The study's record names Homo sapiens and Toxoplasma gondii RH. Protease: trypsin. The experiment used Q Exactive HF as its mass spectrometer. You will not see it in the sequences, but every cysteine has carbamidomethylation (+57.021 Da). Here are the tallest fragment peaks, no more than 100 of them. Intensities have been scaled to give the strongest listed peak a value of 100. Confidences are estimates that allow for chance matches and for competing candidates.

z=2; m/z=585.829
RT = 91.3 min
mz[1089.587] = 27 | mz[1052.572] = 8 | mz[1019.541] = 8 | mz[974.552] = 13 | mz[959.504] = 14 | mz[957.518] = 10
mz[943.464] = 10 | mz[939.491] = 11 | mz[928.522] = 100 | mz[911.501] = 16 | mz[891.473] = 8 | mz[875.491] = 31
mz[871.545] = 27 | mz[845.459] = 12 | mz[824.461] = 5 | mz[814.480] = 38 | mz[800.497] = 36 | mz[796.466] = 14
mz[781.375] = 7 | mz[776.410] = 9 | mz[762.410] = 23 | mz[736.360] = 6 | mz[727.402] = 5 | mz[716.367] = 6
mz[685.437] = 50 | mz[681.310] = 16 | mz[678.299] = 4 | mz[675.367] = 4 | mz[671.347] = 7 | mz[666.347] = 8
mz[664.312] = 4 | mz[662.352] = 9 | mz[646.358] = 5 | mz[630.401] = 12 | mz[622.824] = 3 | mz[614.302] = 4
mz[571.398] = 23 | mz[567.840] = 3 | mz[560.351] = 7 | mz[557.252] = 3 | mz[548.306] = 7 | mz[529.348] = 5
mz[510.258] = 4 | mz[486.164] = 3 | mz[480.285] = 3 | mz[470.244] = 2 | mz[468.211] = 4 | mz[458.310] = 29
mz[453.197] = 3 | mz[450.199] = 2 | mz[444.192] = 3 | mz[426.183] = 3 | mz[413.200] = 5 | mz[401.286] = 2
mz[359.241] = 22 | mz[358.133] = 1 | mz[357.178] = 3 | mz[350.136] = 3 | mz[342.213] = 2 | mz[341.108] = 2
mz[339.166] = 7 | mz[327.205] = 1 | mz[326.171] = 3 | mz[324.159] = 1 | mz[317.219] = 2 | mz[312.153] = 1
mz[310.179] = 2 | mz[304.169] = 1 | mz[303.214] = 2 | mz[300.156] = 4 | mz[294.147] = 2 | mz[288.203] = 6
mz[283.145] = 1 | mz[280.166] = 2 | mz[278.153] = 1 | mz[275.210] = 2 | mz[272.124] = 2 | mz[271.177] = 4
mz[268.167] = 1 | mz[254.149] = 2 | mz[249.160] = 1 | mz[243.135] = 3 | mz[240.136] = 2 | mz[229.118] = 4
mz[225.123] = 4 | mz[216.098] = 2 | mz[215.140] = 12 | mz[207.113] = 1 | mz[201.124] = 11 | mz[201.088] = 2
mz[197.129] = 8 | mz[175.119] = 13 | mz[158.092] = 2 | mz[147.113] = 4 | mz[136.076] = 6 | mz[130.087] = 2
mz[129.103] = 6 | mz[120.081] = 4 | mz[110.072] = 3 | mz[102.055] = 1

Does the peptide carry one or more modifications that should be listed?
No, there is none to report.

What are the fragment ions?
a_1	102.055
y_1-NH3	158.092
y_1	175.119
a_2	215.140
b_2-H2O	225.123
b_2	243.135
y_2-NH3	271.177
y_2	288.203
int. NLV	327.205
b_3-H2O	339.166
y_3-NH3	342.213
b_3	357.178
y_3	359.241
y_4	458.310
b_4-H2O	468.211
y_5	571.398
y_6	685.437
y_7-H2O	796.466
y_7	814.480
y_8-NH3	911.501
y_8	928.522

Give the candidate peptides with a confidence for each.
#1 ELNENLVALR (0.99)
Likely co-fragmented peptide: DIAEAYDVLSDKEKR [z=3] - b_2 229.118, b_3 300.156, y_2 303.214, y_4 560.351, y_6 762.410, y_7 875.491, y_9 1089.587